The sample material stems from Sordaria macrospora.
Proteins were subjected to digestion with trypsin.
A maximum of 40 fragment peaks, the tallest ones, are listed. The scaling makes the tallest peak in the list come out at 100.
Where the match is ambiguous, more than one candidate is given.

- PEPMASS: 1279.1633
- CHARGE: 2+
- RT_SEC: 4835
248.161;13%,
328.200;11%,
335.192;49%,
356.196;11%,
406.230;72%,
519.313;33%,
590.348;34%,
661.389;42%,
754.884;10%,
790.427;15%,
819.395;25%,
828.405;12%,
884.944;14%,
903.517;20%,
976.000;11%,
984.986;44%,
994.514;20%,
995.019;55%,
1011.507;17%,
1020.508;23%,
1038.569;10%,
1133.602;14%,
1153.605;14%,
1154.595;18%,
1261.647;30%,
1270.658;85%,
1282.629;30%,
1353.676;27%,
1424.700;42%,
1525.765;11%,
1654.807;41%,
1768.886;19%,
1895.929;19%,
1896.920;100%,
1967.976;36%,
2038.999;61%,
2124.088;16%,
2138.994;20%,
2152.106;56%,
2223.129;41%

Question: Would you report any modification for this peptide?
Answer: No, none.

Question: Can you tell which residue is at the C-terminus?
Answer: Lysine, written K.

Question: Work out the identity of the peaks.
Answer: 248.161 y2 +TK, 335.192 y3 +S, 406.230 y4 +A, 519.313 y5 +I, 590.348 y6 +A, 661.389 y7 +A, 790.427 y8 +E, 903.517 y9 +L, 1133.602 y11 +TE, 994.514 y19²⁺, 356.196 b5, 1038.569 b11, 1153.605 b12 +D, 1282.629 b13 +E, 1353.676 b14 +A, 1424.700 b15 +A, 1525.765 b16 +T, 1654.807 b17 +E, 1896.920 b19 +LE, 1967.976 b20 +A, 2038.999 b21 +A, 2152.106 b22 +I, 2223.129 b23 +A, 754.884 b16-NH3²⁺, 819.395 b17-NH3²⁺, 1011.507 b21-NH3²⁺, 328.200 a5, 2124.088 a22, 1270.658 precursor-NH3²⁺

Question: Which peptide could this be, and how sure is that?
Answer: AGAGVVDQALRDEAATELEAAIASTK, probability 99%

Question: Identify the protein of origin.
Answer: Tetratricopeptide SHNi-TPR domain-containing protein (SMACR_07816, A0A8S8ZRA2), residues 331 to 356.